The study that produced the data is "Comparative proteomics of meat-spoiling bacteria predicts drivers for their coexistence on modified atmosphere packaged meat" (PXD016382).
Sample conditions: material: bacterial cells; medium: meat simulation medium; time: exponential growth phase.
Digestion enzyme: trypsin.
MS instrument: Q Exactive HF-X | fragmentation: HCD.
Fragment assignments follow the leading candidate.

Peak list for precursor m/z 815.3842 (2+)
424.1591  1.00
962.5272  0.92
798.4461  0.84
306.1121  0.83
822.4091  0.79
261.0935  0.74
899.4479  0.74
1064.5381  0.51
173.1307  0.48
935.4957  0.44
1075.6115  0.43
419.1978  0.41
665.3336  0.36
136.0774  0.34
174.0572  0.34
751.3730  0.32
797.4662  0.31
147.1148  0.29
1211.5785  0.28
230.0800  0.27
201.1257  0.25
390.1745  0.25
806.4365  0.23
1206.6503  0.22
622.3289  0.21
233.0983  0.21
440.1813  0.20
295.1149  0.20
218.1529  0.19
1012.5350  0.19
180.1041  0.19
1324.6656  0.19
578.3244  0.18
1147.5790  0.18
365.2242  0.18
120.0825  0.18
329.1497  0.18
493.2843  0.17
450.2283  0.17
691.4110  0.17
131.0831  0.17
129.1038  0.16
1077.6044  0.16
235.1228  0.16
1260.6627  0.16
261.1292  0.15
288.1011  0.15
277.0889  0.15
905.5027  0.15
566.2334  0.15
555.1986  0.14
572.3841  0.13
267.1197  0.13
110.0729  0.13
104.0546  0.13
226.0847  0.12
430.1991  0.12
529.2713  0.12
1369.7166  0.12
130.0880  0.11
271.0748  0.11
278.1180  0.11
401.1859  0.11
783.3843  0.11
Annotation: y1 147.1148 | y2 218.1529 | y3 365.2242 | y4 493.2843 | y5 622.3289 | y6 751.3730 | y7 822.4091 | y8 935.4957 | y9 1064.5381 | y10 1211.5785 | y11 1324.6656 | b2 306.1121 | b3 419.1978 | b4 566.2334 | y1-H2O 129.1038 | y1-NH3 130.0880 | y2-NH3 201.1257 | y10-CH4SO 1147.5790 | y11-CH4SO 1260.6627 | b2-H2O 288.1011 | b3-H2O 401.1859 | a2 278.1180 | precursor-CH4SO++ 783.3843 | int(LM(ox)E) 390.1745 | Imm-M 104.0546 | Imm-F 120.0825
ID: SW(diox)LM(ox)ELAEEQFAK
Confidence in the match: high, 90%
Mods: dioxidation on W2 and oxidation on M4
Chemical formula: C72H108N16O25S
Mass error: +9.0 ppm
Matched intensity: 38%
Cleavages seen: 11 of 12
Species: Leuconostoc gelidum
Precursor neutral mass: 1628.754 Da
Residues the ladder does not order: S1-W2